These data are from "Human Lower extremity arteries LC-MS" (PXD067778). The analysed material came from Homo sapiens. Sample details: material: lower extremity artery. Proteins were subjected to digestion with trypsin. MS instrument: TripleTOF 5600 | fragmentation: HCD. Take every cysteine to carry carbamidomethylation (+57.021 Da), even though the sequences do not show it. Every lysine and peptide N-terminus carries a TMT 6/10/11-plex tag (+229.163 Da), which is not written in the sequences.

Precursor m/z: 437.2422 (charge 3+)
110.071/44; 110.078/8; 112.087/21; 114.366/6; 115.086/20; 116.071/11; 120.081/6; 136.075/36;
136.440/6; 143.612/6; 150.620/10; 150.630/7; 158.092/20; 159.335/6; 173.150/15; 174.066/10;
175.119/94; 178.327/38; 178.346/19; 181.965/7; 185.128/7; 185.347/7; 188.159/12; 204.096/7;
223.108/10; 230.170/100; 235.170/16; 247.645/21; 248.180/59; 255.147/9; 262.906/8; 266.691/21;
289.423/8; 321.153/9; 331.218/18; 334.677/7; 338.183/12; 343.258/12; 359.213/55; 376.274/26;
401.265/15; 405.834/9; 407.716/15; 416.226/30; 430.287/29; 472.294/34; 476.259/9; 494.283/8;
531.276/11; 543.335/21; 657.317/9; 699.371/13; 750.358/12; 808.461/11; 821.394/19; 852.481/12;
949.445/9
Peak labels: 175.119 y(1) +R; 338.183 y(2) +Y; 494.283 y(3) +R; 247.645 y(3) 2+; 476.259 y(8) 2+; 359.213 b(1) +E; 472.294 b(2) +I; 543.335 b(3) +A; 158.092 y(1)-NH3; 321.153 y(2)-NH3; 750.358 y(6)-NH3; 821.394 y(7)-NH3; 331.218 a(1); 112.087 Imm-R-NH3; 136.075 Imm-Y; 230.170 whole tag
Candidate sequences:
#1 EIAASDRYR, 98%
PTMs: only the fixed ones; Chemical formula: C53[13C]4H93N16[15N]O18; Calculated mass: 1308.6989 Da; Precursor mass error: +4.5 ppm; Taxon: Homo sapiens; Precursor neutral mass: 1308.705 Da; Order not fixed by the main ion series: A4-D6